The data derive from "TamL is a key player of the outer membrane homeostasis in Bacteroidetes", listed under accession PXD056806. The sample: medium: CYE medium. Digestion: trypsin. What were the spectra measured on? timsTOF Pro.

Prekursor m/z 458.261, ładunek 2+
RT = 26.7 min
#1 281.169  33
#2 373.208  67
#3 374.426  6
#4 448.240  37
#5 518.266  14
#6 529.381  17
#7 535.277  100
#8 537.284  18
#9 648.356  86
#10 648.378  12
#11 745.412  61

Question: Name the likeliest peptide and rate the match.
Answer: GIPLSATEK, probability 0.99

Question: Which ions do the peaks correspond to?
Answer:
m/z 448.240: y4
m/z 535.277: y5
m/z 648.356: y6
m/z 745.412: y7
m/z 373.208: y7^2